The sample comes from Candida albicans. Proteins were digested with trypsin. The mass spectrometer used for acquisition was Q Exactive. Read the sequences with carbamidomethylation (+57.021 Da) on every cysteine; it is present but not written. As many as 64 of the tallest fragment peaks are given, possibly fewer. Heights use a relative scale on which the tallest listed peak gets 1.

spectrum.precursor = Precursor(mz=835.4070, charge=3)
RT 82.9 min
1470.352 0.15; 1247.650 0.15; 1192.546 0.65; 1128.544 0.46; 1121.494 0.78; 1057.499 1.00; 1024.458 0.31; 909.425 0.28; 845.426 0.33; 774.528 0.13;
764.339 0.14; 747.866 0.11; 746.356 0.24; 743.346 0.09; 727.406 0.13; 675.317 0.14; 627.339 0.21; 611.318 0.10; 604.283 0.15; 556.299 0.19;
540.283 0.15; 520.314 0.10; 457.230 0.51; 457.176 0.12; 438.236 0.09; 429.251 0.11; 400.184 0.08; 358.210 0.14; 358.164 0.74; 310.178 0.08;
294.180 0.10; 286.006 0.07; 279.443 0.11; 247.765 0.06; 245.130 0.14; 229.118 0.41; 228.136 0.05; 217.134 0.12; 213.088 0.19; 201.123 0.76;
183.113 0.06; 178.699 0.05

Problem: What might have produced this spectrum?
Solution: DIEVVAVNDPFIAPDYAAYM[+15.9949]FK (secure, 99%)

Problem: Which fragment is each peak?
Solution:
y2 +FK	294.180
y4 +YM[+15.9949]	604.283
y5 +A	675.317
y6 +A	746.356
y7 +Y	909.425
y8 +D	1024.458
y9 +P	1121.494
y10 +A	1192.546
b2 +DI	229.118
b3 +E	358.164
b4 +V	457.230
b5 +V	556.299
b6 +A	627.339
y4-CH4SO	540.283
y5-CH4SO	611.318
y7-CH4SO	845.426
y9-CH4SO	1057.499
y10-CH4SO	1128.544
a2	201.123
int DP	213.088
int PF-CO	217.134
int PF	245.130
int AVND	400.184
int PFIA	429.251

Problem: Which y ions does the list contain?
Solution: y2, y4, y5, y6, y7, y8, y9 and y10.

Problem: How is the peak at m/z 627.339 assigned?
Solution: m/z 627.339 is identified as b6, representing the first 6 residues (DIEVVA), charge 1+.

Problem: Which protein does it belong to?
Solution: Glyceraldehyde-3-phosphate dehydrogenase (TDH3, Q5ADM7), residues 26 to 47.

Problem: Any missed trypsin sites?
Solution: Missed cleavages: none.